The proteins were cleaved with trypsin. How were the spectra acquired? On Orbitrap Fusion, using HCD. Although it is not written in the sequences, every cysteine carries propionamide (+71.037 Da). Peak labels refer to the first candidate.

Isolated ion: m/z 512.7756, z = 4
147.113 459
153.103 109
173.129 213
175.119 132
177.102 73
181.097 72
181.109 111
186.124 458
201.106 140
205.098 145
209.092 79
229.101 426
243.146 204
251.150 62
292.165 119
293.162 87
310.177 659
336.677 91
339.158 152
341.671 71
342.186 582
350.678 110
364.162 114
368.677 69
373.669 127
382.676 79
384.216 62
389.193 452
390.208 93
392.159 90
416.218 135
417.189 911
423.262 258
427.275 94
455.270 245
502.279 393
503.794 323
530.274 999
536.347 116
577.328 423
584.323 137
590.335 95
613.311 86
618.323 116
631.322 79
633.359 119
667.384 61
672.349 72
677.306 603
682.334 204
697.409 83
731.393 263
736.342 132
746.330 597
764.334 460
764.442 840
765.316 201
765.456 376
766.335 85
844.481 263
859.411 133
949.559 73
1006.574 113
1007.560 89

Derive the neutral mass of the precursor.
Neutral mass = 4 × (m/z − 1.00728) = 2047.073 Da.

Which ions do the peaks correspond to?
147.113 → y1+ +K
310.177 → y2+ +Y
423.262 → y3+ +I
536.347 → y4+ +I
667.384 → y5+ +M
764.442 → y6+ +P
949.559 → y8+ +GK
1006.574 → y9+ +G
503.794 → y9++
577.328 → y10++ +F
584.323 → y15+++
292.165 → y2-H2O+
209.092 → b2-H2O+
417.189 → b4-H2O+
530.274 → b5-H2O+
631.322 → b6-CH4SO+
677.306 → b6-H2O+
339.158 → b6-H2O++
382.676 → b7-H2O++
177.102 → FG-CO internal
186.124 → GK internal
201.106 → PM-CO internal
205.098 → FG internal
229.101 → PM internal
243.146 → GGK internal
251.150 → HL internal
342.186 → PMI internal
455.270 → PMII internal

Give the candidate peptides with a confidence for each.
EPAHLM(ox)SLFGGKPMIIYK (high)

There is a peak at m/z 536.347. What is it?
m/z 536.347 is assigned as y4+, that is, the last 4 residues (IIYK), charge 1+.

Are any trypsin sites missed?
None were missed.